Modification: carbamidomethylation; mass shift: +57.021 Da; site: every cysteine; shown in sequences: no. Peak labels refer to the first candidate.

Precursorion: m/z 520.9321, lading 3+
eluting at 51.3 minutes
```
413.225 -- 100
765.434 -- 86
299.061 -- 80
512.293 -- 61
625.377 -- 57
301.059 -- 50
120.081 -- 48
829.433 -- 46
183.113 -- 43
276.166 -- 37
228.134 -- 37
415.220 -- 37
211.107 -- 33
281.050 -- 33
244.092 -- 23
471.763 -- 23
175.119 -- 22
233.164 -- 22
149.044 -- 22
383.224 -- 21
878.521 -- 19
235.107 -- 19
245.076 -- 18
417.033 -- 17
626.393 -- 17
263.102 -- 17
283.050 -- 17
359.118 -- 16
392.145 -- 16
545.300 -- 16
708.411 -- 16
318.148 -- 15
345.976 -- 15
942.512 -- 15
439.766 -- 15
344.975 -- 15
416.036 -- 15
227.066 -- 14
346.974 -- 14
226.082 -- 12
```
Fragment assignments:
- 120.08: imm F
- 175.12: y1+
- 211.11: b2-NH3+
- 226.08: int. NE-H2O
- 227.07: int. ED-H2O
- 228.13: b2+
- 235.11: int. DF-CO
- 244.09: int. NE
- 245.08: int. ED
- 263.10: int. DF
- 276.17: y2+
- 318.15: int. LGM[Oxidation]
- 359.12: int. NED
- 383.22: y7-CH4SO++
- 392.15: int. EDF
- 413.23: y3+
- 415.22: y7++
- 439.77: y8-CH4SO++
- 471.76: y8++
- 512.29: y4+
- 545.30: y9++
- 625.38: y5+
- 708.41: y6-CH4SO+
- 765.43: y7-CH4SO+
- 829.43: y7+
- 878.52: y8-CH4SO+
- 942.51: y8+
Match: LNEDFLGM[Oxidation]LVHTR - secure
Modifications: oxidation on M8
Theoretical neutral mass: 1559.7766 Da
Bonds covered: 9 of 12
Taxon: Homo sapiens
Observed mass: 1559.774 Da

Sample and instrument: Organism(s): Homo sapiens. For digestion, trypsin was used. Spectra were acquired by HCD fragmentation.